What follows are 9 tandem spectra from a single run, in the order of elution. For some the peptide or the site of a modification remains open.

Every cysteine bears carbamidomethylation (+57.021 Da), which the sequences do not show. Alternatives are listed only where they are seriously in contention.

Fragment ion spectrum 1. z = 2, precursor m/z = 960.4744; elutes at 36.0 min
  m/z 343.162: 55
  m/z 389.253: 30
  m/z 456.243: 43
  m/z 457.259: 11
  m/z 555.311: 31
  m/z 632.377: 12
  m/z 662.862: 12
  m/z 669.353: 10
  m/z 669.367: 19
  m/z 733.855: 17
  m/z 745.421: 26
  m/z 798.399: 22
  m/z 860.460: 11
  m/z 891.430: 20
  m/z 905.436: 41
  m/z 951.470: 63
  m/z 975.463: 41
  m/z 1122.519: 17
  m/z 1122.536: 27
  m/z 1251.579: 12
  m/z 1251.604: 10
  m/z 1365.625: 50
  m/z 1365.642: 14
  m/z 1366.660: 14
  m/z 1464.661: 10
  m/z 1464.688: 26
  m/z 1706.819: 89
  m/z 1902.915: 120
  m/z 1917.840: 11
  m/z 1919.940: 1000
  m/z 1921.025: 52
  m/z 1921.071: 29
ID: NVEIVNEFDDNQ[+0.9840]IKNK
How sure: 55%
Also possible: NVEIVNEFDDN[+0.9840]QIKNK, 35%; NVEIVNEFDDNQIKN[+0.9840]K, 5%
Source protein: DUF695 domain-containing protein (D1632_15400, A0A3M7LAE1); Protein's organism: Chryseobacterium nematophagum
Interpreted peaks (best match): 343.16 [b3], 389.25 [y3], 456.24 [b4], 555.31 [b5], 669.35 [b6], 745.42 [y6], 798.40 [b7], 860.46 [y7], 951.47 [parent-H2O 2+], 975.46 [y8], 1122.54 [y9], 1251.58 [y10], 1365.63 [y11], 1464.69 [y12], 1706.82 [y14], 1919.94 [parent]

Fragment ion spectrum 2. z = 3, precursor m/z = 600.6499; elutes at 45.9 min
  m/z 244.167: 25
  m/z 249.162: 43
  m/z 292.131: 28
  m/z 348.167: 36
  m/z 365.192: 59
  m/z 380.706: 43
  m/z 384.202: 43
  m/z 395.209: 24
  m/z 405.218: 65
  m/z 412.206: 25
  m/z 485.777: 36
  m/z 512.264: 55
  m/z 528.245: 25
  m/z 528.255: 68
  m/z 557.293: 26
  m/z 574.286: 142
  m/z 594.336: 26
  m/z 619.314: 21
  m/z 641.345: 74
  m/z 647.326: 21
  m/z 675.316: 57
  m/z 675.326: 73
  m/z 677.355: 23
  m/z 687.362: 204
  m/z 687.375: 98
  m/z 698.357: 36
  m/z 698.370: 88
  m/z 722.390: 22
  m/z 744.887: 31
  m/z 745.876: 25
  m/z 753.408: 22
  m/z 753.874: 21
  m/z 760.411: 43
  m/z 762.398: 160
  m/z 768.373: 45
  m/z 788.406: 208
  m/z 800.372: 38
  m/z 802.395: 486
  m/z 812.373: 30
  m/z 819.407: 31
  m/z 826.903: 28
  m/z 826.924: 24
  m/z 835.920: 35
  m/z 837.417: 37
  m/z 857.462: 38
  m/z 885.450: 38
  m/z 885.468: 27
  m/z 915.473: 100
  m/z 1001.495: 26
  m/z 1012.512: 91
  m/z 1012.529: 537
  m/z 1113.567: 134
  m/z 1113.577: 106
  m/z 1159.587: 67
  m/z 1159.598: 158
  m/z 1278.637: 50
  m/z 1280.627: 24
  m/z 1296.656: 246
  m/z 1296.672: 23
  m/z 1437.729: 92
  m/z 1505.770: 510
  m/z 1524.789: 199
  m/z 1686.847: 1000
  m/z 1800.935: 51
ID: IYQVHFPIDISNQ[+0.9840]PK
How sure: 55%
Also possible: IYQVHFPIDISN[+0.9840]QPK, 40%
Source protein: T9SS C-terminal target domain-containing protein (D1632_04245, A0A3M7LGH3); Protein's organism: Chryseobacterium nematophagum
Interpreted peaks (best match): 244.17 [y2], 249.16 [a2], 292.13 [int YQ], 365.19 [int QVH], 384.20 [int VHF], 405.22 [b3], 512.26 [int QVHF], 528.26 [int YQVH], 557.29 [b9 2+], 574.29 [y5], 641.35 [b5], 687.36 [y6], 698.37 [y12 2+], 753.87 [y13-NH3 2+], 760.41 [a6], 762.40 [y13 2+], 788.41 [b6], 802.40 [y7], 885.47 [b7], 915.47 [y8], 1012.53 [y9], 1113.58 [b9], 1159.60 [y10], 1278.64 [y11-H2O], 1296.66 [y11], 1505.77 [y13-H2O], 1686.85 [y14]

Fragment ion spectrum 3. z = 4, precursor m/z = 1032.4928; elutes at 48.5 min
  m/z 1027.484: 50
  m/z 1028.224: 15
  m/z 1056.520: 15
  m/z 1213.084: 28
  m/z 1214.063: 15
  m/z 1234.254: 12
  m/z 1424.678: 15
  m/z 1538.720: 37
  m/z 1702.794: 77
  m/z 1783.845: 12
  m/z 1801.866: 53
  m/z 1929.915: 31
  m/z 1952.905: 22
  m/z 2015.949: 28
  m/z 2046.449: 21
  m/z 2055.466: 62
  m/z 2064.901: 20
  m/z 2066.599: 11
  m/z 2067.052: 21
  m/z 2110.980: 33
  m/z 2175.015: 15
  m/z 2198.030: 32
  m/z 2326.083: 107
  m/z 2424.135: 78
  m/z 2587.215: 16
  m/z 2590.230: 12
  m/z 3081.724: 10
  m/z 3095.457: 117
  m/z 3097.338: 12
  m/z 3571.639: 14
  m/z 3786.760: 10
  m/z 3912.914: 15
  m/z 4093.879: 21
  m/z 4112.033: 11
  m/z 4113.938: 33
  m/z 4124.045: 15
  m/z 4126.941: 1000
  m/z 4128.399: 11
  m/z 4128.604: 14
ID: EGVIRPVGMEQNNN[+0.9840]YVQSGTGYYSYYFPTHDIGITR
How sure: 20%
Also possible: EGVIRPVGMEQ[+0.9840]NNNYVQSGTGYYSYYFPTHDIGITR, 10%; EGVIRPVGMEQNN[+0.9840]NYVQSGTGYYSYYFPTHDIGITR, 10%; EGVIRPVGMEQN[+0.9840]NNYVQSGTGYYSYYFPTHDIGITR, 10%; another sequence or form, 50%
Interpreted peaks (best match): 1027.48 [y17 2+], 1028.22 [parent-NH3 4+], 1213.08 [y21 2+], 1424.68 [b13], 1702.79 [b15], 1783.85 [b16-H2O], 1801.87 [b16], 1929.92 [b17], 1952.91 [y16], 2110.98 [y18], 2175.02 [b20], 2198.03 [y19], 2326.08 [y20], 4126.94 [parent]

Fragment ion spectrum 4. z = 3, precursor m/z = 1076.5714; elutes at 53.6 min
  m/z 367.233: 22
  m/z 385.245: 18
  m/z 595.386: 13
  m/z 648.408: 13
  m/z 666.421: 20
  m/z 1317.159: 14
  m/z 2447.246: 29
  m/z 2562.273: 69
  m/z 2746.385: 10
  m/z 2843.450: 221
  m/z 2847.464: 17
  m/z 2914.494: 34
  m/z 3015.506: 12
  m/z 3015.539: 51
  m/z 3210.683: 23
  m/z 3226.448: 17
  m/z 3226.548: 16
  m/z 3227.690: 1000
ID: LVTAPLAN[+0.9840]GTFNTQDLTLFKDYKLPSSSGK
How sure: 45%
Also possible: another sequence or form, 55%
Interpreted peaks: 367.23 [b4-H2O], 385.25 [b4], 595.39 [b6], 648.41 [b7-H2O], 666.42 [b7], 1317.16 [y24 2+], 2447.25 [y22], 2562.27 [y23], 2746.39 [y25], 2843.45 [y26], 2914.49 [y27], 3015.54 [y28], 3227.69 [parent]

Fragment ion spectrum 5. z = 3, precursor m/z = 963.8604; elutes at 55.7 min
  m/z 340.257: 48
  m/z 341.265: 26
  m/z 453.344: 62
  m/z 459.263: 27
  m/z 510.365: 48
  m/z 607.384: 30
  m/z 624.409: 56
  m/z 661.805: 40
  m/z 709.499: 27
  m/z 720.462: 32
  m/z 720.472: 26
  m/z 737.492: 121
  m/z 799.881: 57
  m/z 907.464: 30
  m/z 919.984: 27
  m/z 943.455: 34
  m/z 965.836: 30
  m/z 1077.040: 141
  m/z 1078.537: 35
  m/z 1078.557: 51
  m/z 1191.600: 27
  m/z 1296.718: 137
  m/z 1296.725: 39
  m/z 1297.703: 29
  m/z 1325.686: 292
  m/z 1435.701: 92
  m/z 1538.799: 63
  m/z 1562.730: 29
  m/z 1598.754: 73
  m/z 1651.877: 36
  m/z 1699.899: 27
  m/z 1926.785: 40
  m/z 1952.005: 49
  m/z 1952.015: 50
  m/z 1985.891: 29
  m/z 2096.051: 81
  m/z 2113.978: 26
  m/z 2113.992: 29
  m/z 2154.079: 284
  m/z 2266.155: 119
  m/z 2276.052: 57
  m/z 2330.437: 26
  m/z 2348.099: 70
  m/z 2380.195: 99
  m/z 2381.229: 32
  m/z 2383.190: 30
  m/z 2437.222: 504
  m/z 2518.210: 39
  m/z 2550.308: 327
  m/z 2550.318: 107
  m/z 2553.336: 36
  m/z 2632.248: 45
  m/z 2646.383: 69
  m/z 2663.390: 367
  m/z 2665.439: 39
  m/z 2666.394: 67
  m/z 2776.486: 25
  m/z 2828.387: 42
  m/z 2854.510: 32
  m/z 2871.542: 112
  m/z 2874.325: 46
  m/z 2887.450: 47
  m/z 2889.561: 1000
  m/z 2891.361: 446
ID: IIILGNLGGSNWINVPNN[+0.9840]GRVEVGPTGK
How sure: 60%
Also possible: IIILGNLGGSNWINVPN[+0.9840]NGRVEVGPTGK, 15%; another sequence or form, 25%
Interpreted peaks (best match): 340.26 [b3], 453.34 [b4], 510.37 [b5], 607.38 [b6-NH3], 624.41 [b6], 709.50 [a7], 720.46 [b7-NH3], 737.49 [b7], 1077.04 [y21 2+], 1325.69 [y13], 1538.80 [y15], 1651.88 [y16], 1952.01 [y18], 2096.05 [y20], 2266.16 [y22], 2380.20 [y23], 2437.22 [y24], 2550.31 [y25], 2646.38 [y26-NH3], 2663.39 [y26], 2776.49 [y27], 2889.56 [parent]

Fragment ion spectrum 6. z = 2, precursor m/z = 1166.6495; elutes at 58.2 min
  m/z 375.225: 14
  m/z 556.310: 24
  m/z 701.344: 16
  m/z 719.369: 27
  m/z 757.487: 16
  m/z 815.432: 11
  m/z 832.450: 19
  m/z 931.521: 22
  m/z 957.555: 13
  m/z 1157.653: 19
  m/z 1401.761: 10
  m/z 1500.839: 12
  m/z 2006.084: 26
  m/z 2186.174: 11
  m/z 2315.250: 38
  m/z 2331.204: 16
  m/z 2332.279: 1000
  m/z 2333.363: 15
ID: NLVTGAYLVNITDEAGKVVLN[+0.9840]K
How sure: 65%
Also possible: NLVTGAYLVN[+0.9840]ITDEAGKVVLNK, 20%; another sequence or form, 15%
Source protein: T9SS C-terminal target domain-containing protein (D1632_00030, A0A3M7LGI3); Protein's organism: Chryseobacterium nematophagum
Interpreted peaks (best match): 375.23 [y3], 556.31 [b6], 719.37 [b7], 815.43 [b8-NH3], 832.45 [b8], 931.52 [b9], 1157.65 [parent-H2O 2+], 1401.76 [y13], 1500.84 [y14], 2006.08 [y19], 2186.17 [b21], 2332.28 [parent]

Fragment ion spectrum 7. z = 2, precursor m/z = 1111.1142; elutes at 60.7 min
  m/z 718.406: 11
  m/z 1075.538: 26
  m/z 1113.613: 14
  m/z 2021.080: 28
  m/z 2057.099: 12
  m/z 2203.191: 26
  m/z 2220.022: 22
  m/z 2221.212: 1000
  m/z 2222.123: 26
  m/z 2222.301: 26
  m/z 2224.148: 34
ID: SIKEFLQ[+0.9840]NNPSEFILLSIK
How sure: 35%
Also possible: SIKEFLQN[+0.9840]NPSEFILLSIK, 20%; another sequence or form, 45%
Interpreted peaks (best match): 718.41 [b6], 1075.54 [b9], 2021.08 [y17], 2057.10 [b18-H2O], 2221.21 [parent]

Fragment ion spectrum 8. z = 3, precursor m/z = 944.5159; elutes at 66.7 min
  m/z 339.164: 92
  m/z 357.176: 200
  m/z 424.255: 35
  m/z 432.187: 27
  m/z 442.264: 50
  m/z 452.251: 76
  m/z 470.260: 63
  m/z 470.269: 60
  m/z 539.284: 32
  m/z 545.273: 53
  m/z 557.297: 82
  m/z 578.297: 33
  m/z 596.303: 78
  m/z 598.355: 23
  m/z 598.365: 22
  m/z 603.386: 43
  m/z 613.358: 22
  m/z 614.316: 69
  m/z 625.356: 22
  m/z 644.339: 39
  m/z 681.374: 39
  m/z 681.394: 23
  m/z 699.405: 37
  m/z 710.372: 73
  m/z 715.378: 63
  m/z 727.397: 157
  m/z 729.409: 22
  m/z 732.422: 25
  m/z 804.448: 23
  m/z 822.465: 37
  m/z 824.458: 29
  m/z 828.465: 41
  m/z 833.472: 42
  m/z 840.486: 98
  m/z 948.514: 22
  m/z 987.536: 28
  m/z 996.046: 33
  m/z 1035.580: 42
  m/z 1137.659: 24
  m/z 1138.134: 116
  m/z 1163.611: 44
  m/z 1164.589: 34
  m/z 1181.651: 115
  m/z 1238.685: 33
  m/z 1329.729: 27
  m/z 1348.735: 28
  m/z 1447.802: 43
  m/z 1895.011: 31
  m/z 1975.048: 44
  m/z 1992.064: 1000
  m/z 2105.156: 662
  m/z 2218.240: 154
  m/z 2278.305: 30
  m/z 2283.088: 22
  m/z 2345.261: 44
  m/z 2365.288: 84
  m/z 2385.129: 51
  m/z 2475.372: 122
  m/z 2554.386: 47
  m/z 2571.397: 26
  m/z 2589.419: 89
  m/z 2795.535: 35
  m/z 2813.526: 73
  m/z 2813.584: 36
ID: EINLSGIIPGNYIVAIETTTQ[+0.9840]TINKK
How sure: 95%
Mods: deamidation on Q21; Source protein: T9SS C-terminal target domain-containing protein (D1632_17690, A0A3M7L7F5); Protein's organism: Chryseobacterium nematophagum; Stretches of unproven order: E1-I2, G10-I13, A15-E17, T22-K26
Interpreted peaks: 339.16 [b3-H2O], 357.18 [b3], 432.19 [int PGNY], 442.26 [a4], 452.25 [b4-H2O], 470.26 [b4], 539.28 [b5-H2O], 545.27 [int PGNYI], 557.30 [b5], 596.30 [b6-H2O], 603.39 [y5], 614.32 [b6], 644.34 [int PGNYIV], 699.41 [a7], 710.37 [b7-NH3], 727.40 [b7], 732.42 [y6], 822.47 [b8-H2O], 833.47 [y7], 840.49 [b8], 987.54 [y18-H2O 2+], 1035.58 [y9], 1138.13 [y21 2+], 1181.65 [y22 2+], 1348.74 [y12], 1447.80 [y13], 1895.01 [y17], 1975.05 [y18-NH3], 1992.06 [y18], 2105.16 [y19], 2218.24 [y20], 2345.26 [y22-NH3], 2475.37 [y23], 2571.40 [y24-H2O], 2589.42 [y24]

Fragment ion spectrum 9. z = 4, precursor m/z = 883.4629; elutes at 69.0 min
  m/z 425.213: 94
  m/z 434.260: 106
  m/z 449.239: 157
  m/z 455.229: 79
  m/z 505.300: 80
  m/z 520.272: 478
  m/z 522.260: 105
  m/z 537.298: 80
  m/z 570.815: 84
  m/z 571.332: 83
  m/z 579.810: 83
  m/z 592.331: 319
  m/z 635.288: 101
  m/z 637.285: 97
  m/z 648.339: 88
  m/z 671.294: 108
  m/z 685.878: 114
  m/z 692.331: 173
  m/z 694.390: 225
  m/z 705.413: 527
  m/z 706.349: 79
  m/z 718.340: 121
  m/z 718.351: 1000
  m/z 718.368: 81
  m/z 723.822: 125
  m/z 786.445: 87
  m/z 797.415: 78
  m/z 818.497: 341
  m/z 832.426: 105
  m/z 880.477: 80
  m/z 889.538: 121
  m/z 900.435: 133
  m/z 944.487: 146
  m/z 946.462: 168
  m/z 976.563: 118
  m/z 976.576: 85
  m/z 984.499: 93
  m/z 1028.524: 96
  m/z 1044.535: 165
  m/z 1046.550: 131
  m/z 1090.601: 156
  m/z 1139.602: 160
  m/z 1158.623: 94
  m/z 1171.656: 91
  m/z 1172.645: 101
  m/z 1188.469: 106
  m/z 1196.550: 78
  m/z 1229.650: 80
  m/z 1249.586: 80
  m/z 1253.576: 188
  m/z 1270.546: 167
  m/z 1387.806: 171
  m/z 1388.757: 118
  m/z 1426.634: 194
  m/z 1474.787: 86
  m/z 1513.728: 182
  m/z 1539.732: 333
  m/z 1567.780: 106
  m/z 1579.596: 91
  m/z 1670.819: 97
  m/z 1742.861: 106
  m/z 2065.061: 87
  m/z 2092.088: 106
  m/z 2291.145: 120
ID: GVPPCNNSQLQ[+0.9840]FTLLANVTSPTVNSAILSATSVK with an M+1 precursor
How sure: 55%
Also possible: GVPPCNNSQ[+0.9840]LQFTLLAN[+0.9840]VTSPTVNSAILSATSVK, 10%; GVPPCNNSQLQ[+0.9840]FTLLAN[+0.9840]VTSPTVNSAILSATSVK, 5%; GVPPCNN[+0.9840]SQLQFTLLAN[+0.9840]VTSPTVNSAILSATSVK, 5%; another sequence or form, 25%
Interpreted peaks (best match): 434.26 [y4], 505.30 [y5], 537.30 [y11-NH3 2+], 592.33 [y6], 685.88 [y14-NH3 2+], 694.39 [y14 2+], 705.41 [y7], 818.50 [y8], 889.54 [y9], 976.56 [y10], 1090.60 [y11], 1158.62 [y23-H2O 2+], 1171.66 [y12-H2O], 1172.65 [y12-NH3], 1196.55 [b11], 1387.81 [y14], 1426.63 [b13-H2O], 1474.79 [y15], 1539.73 [b14-H2O], 1670.82 [b15]

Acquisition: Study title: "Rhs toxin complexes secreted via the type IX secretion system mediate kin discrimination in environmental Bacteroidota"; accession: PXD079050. Biological source: Chryseobacterium nematophagum. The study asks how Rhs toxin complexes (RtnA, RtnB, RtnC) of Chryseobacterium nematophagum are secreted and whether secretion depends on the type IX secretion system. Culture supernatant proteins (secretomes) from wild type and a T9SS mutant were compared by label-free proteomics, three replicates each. Sample conditions: material: culture supernatant (secreted proteins); genotype: wild type; time: overnight culture; extract: TCA precipitation. Digest: trypsin. The instrument used was timsTOF HT.